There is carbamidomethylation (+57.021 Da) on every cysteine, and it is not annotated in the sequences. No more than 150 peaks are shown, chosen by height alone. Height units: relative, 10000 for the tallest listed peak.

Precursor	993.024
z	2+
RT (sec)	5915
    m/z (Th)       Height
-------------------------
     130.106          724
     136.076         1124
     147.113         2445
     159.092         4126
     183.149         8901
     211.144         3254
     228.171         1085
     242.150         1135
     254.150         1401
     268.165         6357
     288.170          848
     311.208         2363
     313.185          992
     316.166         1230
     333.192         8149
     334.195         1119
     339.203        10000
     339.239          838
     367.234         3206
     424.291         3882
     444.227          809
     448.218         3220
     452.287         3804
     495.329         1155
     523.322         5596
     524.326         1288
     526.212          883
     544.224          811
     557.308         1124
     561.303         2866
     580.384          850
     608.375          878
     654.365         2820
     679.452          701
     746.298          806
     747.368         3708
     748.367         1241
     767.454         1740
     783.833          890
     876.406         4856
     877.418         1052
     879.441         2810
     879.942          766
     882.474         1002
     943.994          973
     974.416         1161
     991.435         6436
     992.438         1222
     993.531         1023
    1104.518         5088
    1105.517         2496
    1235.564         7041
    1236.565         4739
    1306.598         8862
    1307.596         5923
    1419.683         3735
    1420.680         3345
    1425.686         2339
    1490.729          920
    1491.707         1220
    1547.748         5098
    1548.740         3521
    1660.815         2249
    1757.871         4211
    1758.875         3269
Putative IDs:
1. VKPLGALAMIDEGELDWK: very high, 99%
Modifications: none
Elemental formula: C90H145N21O27S
Calculated monoisotopic mass: 1984.0339 Da
Matched intensity: 73%
Bond coverage: 14 of 17
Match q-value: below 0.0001
Observed mass: 1984.033 Da
Stretches of unproven order: V1-K2, I10-D11, G13-E14
Fragment annotation:
ion	m/z
y1	147.113
immonium W	159.092
b2-NH3	211.144
b2	228.171
int LGA	242.150
int PLG	268.165
int GALA	313.185
y2-NH3	316.166
y2	333.192
y2 13C	334.195
int PLGA	339.203
int KPL	339.239
y3	448.218
int PLGAL	452.287
b5	495.329
int PLGALA	523.322
int PLGALA 13C	524.326
y4	561.303
b7	679.452
y6	747.368
y6 13C	748.367
y7	876.406
y16++	879.441
y16++ 13C	879.942
y8-NH3	974.416
y9	1104.518
y9 13C	1105.517
y10	1235.564
y10 13C	1236.565
y11	1306.598
y11 13C	1307.596
y12	1419.683
y12 13C	1420.680
y13	1490.729
y14	1547.748
y14 13C	1548.740
y15	1660.815
y16	1757.871
y16 13C	1758.875

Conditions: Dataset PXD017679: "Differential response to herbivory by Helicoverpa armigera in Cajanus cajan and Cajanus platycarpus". In terms of species, the sample is from Cajanus cajan. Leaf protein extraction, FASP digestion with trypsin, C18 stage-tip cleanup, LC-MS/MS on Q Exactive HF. Experimental condition: material: leaf. The peptides result from digestion with trypsin. Recorded on Q Exactive HF.